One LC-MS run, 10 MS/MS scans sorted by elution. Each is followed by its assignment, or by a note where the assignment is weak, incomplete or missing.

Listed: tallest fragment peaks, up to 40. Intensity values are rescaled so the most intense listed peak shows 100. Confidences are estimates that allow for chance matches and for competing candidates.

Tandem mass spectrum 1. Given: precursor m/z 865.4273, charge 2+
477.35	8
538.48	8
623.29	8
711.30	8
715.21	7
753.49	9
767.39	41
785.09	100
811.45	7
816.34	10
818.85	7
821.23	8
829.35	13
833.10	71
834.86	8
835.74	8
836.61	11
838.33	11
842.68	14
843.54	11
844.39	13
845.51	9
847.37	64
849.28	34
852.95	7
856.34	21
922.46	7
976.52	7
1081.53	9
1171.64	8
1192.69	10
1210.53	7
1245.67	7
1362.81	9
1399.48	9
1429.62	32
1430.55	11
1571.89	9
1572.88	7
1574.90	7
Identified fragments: y7+ (849.28), y10+ (1245.67), y10++ (623.29), y12+ (1429.62), y12++ (715.21), b5+ (711.30), b8+ (1081.53), b9+ (1210.53), b9-H2O+ (1192.69), precursor-H2O++ (856.34), y12+ isotope (1430.55)
Match: [TMT6plex]-APSPEK[Acetyl]AEEESER
ID confidence: confident
Mods: a TMT 6/10/11-plex tag on the N-terminus and acetylation on K6; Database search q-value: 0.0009; Neutral mass: 1728.840 Da

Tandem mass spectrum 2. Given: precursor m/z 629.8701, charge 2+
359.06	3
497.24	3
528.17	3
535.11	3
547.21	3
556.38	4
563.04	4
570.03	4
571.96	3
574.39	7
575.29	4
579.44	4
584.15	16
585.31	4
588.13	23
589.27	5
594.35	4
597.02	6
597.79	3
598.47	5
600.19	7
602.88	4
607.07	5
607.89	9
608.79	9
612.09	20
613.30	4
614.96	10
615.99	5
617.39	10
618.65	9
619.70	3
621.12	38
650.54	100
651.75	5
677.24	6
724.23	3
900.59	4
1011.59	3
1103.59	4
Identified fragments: y5+ (600.19), b3+ (588.13), precursor-H2O++ (621.12), b3+ isotope (589.27)
Match: [TMT6plex]-EQTAK[Acetyl]ALAR
ID confidence: tentative
Neutral mass: 1257.726 Da

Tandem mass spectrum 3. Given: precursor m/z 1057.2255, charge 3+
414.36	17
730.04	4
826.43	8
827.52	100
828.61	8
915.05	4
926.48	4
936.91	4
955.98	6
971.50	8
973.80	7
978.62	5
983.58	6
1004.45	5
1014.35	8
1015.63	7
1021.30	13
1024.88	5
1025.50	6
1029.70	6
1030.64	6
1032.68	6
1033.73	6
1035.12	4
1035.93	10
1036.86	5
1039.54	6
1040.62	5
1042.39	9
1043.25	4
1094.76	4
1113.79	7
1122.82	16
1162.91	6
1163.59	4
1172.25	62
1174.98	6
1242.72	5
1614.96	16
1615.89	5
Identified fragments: y5+ (827.52), y5++ (414.36), y6+ (926.48), y7+ (983.58), b8+ (971.50), b9+ (1042.39), b11+ (1242.72), b15+ (1614.96), b21++ (1122.82), b22++ (1172.25), b9-NH3+ (1025.50), y13-NH3++ or y13-H2O++ (826.43), y5+ isotope (828.61), b9+ isotope (1043.25), b15+ isotope (1615.89)
Match: [TMT6plex]-QPSGDSGLAAETSAISQDLEGVPPSK[Acetyl]K[TMT6plex]
ID confidence: fairly confident
Mods: a TMT 6/10/11-plex tag on the N-terminus, acetylation on K26 and a TMT 6/10/11-plex tag on K27; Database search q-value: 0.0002; Neutral mass: 3168.655 Da

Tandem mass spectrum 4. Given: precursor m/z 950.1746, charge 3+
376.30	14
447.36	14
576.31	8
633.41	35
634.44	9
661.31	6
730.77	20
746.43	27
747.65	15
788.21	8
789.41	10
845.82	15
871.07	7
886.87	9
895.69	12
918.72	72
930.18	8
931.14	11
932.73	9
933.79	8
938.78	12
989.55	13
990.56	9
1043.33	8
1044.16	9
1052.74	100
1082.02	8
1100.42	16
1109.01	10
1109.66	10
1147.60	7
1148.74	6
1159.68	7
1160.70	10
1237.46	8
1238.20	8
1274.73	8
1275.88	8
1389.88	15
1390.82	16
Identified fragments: y1+ (376.30), y2+ (447.36), y3+ (576.31), y4+ (633.41), y5+ (746.43), y9+ (1147.60), y10+ (1275.88), y13++ (788.21), y14++ (845.82), b4+ (661.31), b5+ (789.41), b7+ (989.55), b8+ (1159.68), b9+ (1274.73), b10+ (1389.88), b18++ (1109.01), b21++ (1237.46), y4+ isotope (634.44), b7+ isotope (990.56), y9+ isotope (1148.74), b10+ isotope (1390.82)
Match: [TMT6plex]-NGFIQSLK[Acetyl]DDPSQSTNVLGEAK[TMT6plex]
ID confidence: confident
Mods: a TMT 6/10/11-plex tag on the N-terminus, acetylation on K8 and a TMT 6/10/11-plex tag on K22; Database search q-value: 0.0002; Neutral mass: 2847.502 Da

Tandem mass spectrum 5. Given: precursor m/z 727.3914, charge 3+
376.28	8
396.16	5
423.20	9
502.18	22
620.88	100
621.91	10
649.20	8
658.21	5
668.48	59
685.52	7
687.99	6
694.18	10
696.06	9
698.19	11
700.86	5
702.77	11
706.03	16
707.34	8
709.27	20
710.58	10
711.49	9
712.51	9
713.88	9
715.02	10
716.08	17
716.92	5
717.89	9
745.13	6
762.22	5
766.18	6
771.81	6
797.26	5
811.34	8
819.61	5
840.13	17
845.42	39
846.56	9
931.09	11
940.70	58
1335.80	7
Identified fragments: y4+ (502.18), y5+ (649.20), y7+ (845.42), y7++ (423.20), y10++ (620.88), y11++ (685.52), b4+ (698.19), b5+ (811.34), b6+ (940.70), b9+ (1335.80), b9++ (668.48), b11++ (766.18), b12++ (840.13), a2+ (376.28), y7+ isotope (846.56)
Match: [TMT6plex]-SSFFIEPQK[Acetyl]PVFPETR
ID confidence: fairly confident
Mods: a TMT 6/10/11-plex tag on the N-terminus and acetylation on K9; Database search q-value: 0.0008; Neutral mass: 2179.152 Da

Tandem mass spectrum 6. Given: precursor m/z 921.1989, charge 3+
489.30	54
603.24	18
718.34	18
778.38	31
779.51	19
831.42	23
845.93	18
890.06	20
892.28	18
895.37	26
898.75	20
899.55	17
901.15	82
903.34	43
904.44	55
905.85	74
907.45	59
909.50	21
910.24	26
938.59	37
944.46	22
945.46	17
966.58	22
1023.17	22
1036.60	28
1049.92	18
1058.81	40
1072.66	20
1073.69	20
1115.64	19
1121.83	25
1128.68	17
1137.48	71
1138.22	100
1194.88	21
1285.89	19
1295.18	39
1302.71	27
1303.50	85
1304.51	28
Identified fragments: y4+ (489.30), y13++ (845.93), y14++ (909.50), b6+ (718.34), b7+ (831.42), b8+ (944.46), b9+ (1072.66), b16++ (1036.60), b18++ (1137.48)
Match: [Acetyl]-TSFRLALIQLQISSIK[TMT6plex]SDNVTR
ID confidence: fairly confident
Mods: acetylation on the N-terminus and a TMT 6/10/11-plex tag on K16; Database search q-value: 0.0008; Neutral mass: 2760.575 Da

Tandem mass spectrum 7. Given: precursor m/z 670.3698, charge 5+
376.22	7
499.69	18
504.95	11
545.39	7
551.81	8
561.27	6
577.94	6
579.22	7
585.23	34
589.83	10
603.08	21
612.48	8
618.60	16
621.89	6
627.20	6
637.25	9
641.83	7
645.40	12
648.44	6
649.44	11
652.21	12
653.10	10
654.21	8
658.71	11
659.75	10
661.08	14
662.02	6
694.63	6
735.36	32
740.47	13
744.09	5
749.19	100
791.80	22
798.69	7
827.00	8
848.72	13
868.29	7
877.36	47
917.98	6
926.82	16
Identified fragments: y1+ (376.22), y6++ (504.95), y8++ (618.60), y10++ (749.19), y12++ (827.00), y12+++ (551.81), y13+++ (589.83), b11++ (735.36), b12++ (791.80), b13++ (848.72), b15++ (926.82), y4-H2O+ (740.47), b14++ or y5-H2O+ (877.36)
Match: [TMT6plex]-ILVLVSHSQDFLNGVC[Carbamidomethyl]TNIIHMHNK[TMT6plex]
ID confidence: fairly confident
Mods: a TMT 6/10/11-plex tag on the N-terminus, carbamidomethylation on C16 and a TMT 6/10/11-plex tag on K25; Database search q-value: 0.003; Neutral mass: 3346.813 Da

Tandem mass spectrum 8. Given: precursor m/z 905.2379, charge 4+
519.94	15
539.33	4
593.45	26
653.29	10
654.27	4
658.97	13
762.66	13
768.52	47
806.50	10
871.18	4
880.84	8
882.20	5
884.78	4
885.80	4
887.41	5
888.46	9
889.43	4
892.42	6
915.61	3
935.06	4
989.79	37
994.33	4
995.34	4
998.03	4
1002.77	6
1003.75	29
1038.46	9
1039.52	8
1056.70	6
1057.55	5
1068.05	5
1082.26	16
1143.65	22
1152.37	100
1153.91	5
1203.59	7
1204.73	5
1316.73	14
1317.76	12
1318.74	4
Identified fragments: y2+ (539.33), y3+ (653.29), y19+++ (768.52), b5+ (806.50), b8+ (1203.59), b9+ (1316.73), b9++ (658.97), b7-H2O+ (1038.46), y3+ isotope (654.27), b8+ isotope (1204.73), b9+ isotope (1317.76)
Match: [TMT6plex]-QATFEYSFIPAEPMGGRPFGLVINLNYK[TMT6plex]
ID confidence: fairly confident
Mods: a TMT 6/10/11-plex tag on the N-terminus and a TMT 6/10/11-plex tag on K28; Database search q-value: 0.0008; Neutral mass: 3616.922 Da

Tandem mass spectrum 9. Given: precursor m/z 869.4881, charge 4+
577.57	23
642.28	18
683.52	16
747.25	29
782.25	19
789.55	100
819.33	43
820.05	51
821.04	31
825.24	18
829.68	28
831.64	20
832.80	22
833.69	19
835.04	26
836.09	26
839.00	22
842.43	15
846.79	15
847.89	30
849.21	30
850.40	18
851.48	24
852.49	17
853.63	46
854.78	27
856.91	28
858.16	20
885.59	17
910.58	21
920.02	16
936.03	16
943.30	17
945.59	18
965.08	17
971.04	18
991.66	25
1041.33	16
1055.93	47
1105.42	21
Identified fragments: y12++ (820.05), y13++ (885.59), y15++ (991.66), y17++ (1055.93), y18++ (1105.42), b15++ (853.63)
Match: [TMT6plex]-TPQIEQAVGIVGAVIMPHNMYLHSALVK[TMT6plex]
ID confidence: fairly confident
Mods: a TMT 6/10/11-plex tag on the N-terminus and a TMT 6/10/11-plex tag on K28; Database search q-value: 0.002; Neutral mass: 3473.923 Da

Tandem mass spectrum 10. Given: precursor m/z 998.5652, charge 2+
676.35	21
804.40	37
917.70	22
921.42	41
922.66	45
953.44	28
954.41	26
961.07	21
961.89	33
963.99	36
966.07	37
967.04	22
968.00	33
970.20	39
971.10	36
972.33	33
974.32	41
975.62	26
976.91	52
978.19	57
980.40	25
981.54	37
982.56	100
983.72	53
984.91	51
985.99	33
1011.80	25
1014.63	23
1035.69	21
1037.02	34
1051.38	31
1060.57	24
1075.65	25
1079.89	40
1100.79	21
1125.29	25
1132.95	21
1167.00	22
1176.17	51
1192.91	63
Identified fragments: y8+ (982.56), y10+ (1192.91), b4+ (676.35), b5+ (804.40), b7+ (1014.63), y8+ isotope (983.72)
Match: [TMT6plex]-NFGQQPIFVFLLSTR
ID confidence: tentative
Neutral mass: 1995.116 Da

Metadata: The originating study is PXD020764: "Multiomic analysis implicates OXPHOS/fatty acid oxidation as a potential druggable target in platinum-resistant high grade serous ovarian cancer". Organism(s): Homo sapiens. Paired high grade serous ovarian cancer cell lines taken from three patients before and after acquiring platinum resistance were treated with carboplatin (8 and 24 hours) or vehicle, in biological triplicate, and profiled by multiomics to find pathways linked to resistance. These runs are the acetylome of the cell lines, multiplexed as six TMT-10plex groups, each with a pooled bridge channel. Proteolysis: trypsin. Run on Orbitrap Fusion, fragmented with CID. MS2 resolution: low (0.5 m/z tolerance).